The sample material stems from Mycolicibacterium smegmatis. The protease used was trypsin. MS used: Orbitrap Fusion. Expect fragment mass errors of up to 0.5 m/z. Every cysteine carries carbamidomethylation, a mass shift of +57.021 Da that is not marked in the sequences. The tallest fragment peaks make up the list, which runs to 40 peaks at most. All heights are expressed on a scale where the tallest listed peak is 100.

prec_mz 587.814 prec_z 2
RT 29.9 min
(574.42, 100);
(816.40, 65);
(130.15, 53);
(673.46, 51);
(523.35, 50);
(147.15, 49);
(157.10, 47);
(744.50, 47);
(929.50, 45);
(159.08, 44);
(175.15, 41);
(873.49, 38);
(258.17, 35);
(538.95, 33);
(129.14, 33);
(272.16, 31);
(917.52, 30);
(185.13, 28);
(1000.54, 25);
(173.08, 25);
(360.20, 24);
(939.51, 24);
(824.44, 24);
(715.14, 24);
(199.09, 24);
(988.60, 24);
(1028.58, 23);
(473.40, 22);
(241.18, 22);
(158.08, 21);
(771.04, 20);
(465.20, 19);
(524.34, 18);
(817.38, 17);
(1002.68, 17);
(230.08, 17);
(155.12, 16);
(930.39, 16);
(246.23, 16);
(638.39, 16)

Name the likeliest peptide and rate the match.
WASAREDLVK
Confidence: firm

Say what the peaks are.
147.15	y1+
246.23	y2+
917.52	y8+
988.60	y9+
258.17	b2+
816.40	b7+
929.50	b8+
1028.58	b9+
129.14	y1-H2O+
130.15	y1-NH3+
241.18	b2-NH3+
230.08	a2+
1000.54	a9+
817.38	b7+ isotope
930.39	b8+ isotope